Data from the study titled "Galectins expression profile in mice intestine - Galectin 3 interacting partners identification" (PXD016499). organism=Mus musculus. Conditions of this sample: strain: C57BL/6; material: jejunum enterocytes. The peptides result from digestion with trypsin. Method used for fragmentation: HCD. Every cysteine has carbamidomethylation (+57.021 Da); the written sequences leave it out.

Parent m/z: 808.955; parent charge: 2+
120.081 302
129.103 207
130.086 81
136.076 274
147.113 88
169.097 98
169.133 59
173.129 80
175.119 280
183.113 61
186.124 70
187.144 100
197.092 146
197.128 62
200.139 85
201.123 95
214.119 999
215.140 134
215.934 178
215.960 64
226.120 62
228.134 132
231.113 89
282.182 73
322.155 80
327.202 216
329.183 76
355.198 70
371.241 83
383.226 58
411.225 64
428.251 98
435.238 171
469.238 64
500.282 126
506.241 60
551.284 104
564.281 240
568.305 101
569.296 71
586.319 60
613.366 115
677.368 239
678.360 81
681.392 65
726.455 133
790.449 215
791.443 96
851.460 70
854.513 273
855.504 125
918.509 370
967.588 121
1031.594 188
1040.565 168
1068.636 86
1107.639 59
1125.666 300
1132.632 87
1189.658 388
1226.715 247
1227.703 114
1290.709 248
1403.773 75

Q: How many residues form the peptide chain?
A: 14 amino acid residues.

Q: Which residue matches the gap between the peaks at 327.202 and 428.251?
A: Taking the difference yields 101.049, in agreement with threonine (T), residue mass 101.048.

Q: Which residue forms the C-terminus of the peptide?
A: Arginine, written R.

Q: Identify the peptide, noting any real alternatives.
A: VNLTGTIQLLEIM[Oxidation]R
Confidence in the match: near certain

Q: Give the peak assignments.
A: 175.119 -> y1+, 322.155 -> y2+, 435.238 -> y3+, 564.281 -> y4+, 677.368 -> y5+, 790.449 -> y6+, 918.509 -> y7+, 1031.594 -> y8+, 1132.632 -> y9+, 1189.658 -> y10+, 1290.709 -> y11+, 214.119 -> b2+, 327.202 -> b3+, 428.251 -> b4+, 586.319 -> b6+, 371.241 -> y3-CH4SO+, 500.282 -> y4-CH4SO+, 613.366 -> y5-CH4SO+, 726.455 -> y6-CH4SO+, 854.513 -> y7-CH4SO+, 967.588 -> y8-CH4SO+, 1068.636 -> y9-CH4SO+, 1125.666 -> y10-CH4SO+, 1226.715 -> y11-CH4SO+, 197.092 -> b2-NH3+, 411.225 -> b4-NH3+, 568.305 -> b6-H2O+, 569.296 -> b6-NH3+, 681.392 -> b7-H2O+, 186.124 -> a2+, 187.144 -> internal-LT-CO, 197.128 -> internal-LT-H2O, 200.139 -> internal-NL-CO, 215.140 -> internal-LT, 228.134 -> internal-NL, 329.183 -> internal-NLT

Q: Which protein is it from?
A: UDP-glucose 4-epimerase (Gale, Q8R059), residues 106 to 119.

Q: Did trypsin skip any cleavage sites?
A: There are none.